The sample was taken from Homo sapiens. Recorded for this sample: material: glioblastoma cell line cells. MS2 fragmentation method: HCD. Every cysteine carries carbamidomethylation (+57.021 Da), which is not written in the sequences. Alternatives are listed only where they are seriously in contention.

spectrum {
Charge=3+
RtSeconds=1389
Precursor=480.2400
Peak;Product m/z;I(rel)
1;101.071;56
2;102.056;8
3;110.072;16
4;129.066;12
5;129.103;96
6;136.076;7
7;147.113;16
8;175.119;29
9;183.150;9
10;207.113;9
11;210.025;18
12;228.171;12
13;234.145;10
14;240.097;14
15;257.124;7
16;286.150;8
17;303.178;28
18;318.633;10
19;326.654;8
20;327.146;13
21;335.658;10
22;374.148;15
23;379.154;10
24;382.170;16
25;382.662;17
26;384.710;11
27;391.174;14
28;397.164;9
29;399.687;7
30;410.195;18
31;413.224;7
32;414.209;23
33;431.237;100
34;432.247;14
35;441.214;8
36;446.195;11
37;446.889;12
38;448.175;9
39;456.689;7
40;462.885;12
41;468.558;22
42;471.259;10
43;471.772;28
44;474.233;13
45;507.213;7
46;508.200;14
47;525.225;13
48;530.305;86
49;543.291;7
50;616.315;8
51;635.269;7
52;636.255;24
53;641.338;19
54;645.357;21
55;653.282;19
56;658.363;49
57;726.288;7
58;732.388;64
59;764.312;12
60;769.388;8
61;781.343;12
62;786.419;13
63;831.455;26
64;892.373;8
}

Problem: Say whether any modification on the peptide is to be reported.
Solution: No, none to report.

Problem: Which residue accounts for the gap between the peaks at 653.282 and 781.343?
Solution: Difference 128.061, in line with glutamine (Q) (residue mass 128.059).

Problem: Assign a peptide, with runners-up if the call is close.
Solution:
#1 QMHQQQQVQQR: almost certain

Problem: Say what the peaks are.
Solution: 101.071: a1, 110.072: Imm-H, 175.119: y1, 257.124: int QQ, 286.150: y2-NH3, 303.178: y2, 318.633: b5-NH3 2+, 327.146: b5 2+, 379.154: b3-H2O, 382.170: b6-H2O 2+, 382.662: b6-NH3 2+, 391.174: b6 2+, 397.164: b3, 413.224: y3-H2O, 414.209: y3-NH3, 431.237: y3, 446.195: b7-H2O 2+, 474.233: prec-H2O 3+, 507.213: b4-H2O, 508.200: b4-NH3, 525.225: b4, 530.305: y4, 635.269: b5-H2O, 636.255: b5-NH3, 641.338: y5-NH3, 653.282: b5, 658.363: y5, 764.312: b6-NH3, 781.343: b6, 786.419: y6, 892.373: b7-NH3

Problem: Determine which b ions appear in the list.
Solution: b3, b4, b5 and b6.

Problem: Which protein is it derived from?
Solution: Nuclear receptor coactivator 2 (NCOA2, Q15596), residues 1251 to 1261.

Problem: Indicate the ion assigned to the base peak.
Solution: Identity of m/z 431.237: y3 - the last 3 residues (QQR), charge 1+.

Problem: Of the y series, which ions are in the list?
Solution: y1, y2, y3, y4, y5 and y6.